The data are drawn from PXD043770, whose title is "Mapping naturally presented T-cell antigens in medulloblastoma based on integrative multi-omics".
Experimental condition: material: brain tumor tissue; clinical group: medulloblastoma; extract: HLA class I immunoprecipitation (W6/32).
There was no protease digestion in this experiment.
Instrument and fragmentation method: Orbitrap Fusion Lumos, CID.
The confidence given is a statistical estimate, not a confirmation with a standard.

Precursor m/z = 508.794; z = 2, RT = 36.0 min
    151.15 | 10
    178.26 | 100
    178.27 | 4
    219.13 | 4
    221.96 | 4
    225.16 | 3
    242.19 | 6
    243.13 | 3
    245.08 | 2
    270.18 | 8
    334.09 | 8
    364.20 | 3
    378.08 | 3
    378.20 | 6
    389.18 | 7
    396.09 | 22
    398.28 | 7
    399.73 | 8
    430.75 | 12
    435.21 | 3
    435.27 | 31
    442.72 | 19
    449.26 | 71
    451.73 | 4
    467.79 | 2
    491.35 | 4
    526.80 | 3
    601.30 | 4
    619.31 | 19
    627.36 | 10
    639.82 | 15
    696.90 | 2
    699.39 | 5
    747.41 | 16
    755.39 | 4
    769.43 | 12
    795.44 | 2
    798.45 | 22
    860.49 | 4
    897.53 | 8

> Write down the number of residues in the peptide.
The peptide has 10 residues.

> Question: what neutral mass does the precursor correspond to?
1015.573 Da. Working: subtract the proton mass 1.00728 from the m/z, then multiply by 2.

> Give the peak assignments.
y2 +VT = 219.13 | y6 = 619.31 | y7 +K = 747.41 | y8 +L = 860.49 | y8 2+ = 430.75 | b3 +GVL = 270.18 | b4 +K = 398.28 | b7 +PGM[Oxidation] = 699.39 | b8 +V = 798.45 | b8 2+ = 399.73 | b9 +V = 897.53 | b9 2+ = 449.26 | y6-H2O = 601.30 | a3 = 242.19

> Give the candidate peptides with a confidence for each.
GVLKPGM[Oxidation]VVT 0.95

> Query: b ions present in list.
b3, b4, b7, b8 and b9.

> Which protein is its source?
Elongation factor 1-alpha 1 (EEF1A1, P68104), residues 270 to 279; the same sequence is also encoded elsewhere (other genes: 1).

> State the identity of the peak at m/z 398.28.
m/z 398.28, ion b4, the first 4 residues (GVLK), charge 1+.